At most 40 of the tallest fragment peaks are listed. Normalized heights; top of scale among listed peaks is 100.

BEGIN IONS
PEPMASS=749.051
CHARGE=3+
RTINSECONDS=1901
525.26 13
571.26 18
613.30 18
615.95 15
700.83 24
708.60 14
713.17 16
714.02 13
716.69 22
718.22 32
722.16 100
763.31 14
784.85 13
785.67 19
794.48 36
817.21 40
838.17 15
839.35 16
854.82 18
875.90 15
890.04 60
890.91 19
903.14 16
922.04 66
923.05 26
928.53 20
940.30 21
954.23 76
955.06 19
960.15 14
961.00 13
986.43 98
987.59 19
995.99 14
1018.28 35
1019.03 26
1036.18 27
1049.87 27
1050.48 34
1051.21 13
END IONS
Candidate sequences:
- (cam)-IRDEM(ox)VATEQERTPLQQK: 0.65
Peak annotations:
* 571.26 = b4
* 613.30 = y5
* 718.22 = b5
* 817.21 = b6 or b13 2+
* 838.17 = y14 2+
* 922.04 = b15 2+
* 960.15 = y16 2+
* 986.43 = b16 2+
* 1050.48 = b17 2+

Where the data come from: The sample under study is from Mus musculus. Sample conditions: material: heart ventricle lysate. For digestion, trypsin was used. Fragmentation: CID; instrument: LTQ Orbitrap Discovery. Fragment tolerance: 0.5 m/z.